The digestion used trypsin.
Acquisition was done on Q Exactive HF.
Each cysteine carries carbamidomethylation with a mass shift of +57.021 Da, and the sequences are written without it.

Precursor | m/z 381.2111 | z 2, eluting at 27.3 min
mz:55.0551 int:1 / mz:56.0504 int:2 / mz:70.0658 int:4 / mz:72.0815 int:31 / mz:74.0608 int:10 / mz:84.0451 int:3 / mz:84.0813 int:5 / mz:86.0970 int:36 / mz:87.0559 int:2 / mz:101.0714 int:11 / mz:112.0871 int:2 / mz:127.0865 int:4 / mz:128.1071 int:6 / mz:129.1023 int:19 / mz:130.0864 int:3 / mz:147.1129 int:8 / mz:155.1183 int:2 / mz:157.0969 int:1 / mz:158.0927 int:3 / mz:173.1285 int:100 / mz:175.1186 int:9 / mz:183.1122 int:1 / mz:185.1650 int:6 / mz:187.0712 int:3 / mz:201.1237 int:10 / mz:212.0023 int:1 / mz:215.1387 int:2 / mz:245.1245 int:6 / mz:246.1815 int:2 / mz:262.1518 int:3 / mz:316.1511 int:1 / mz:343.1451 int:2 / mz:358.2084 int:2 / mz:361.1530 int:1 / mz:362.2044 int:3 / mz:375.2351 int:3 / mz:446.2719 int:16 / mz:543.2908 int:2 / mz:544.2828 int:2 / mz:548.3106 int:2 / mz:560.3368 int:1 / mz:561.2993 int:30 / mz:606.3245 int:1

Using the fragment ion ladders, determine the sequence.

The precursor has m/z 381.2111 and charge 2+, which gives a neutral mass of 760.408 Da.

Stepping through the y ions from the C-terminus, beginning from water plus a proton (19.018):
y1 175.1186: +156.1008 = R
y2 262.1518: +87.0332 = S
y3 375.2351: +113.0833 = L/I
y4 446.2719: +71.0368 = A
y5 561.2993: +115.0274 = D
Final y -> MH+: 200.12 = a gap that could be L/I + S, or T + V

b ladder, read from the N-terminal end, beginning with a proton (1.007):
b2 201.1237: +200.1164 = a gap that could be L/I + S, or T + V
b3 316.1511: +115.0274 = D

Putting the steps together: (200.1164 Da)DALSR. This is not a full sequence. Each L may be isoleucine.

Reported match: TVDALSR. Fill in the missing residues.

The gap of 200.1164 is TV, calculated 200.116.
Calculated mass 760.408 Da; observed 760.408 Da.

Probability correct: 0.99
Ions assigned: a2 at 173.13 | imm L/I at 86.10 | imm V at 72.08 | y5 at 561.30 | y4 at 446.27 | a1 at 74.06 | b2 at 201.12 | y1 at 175.12 | y2-NH3 at 245.12 | int. DA at 187.07 | y2 at 262.15 | y1-NH3 at 158.09 | y3 at 375.24 | y5-H2O at 543.29 | y3-NH3 at 358.21 | imm R-NH3 at 112.09 | b2-H2O at 183.11 | b3 at 316.15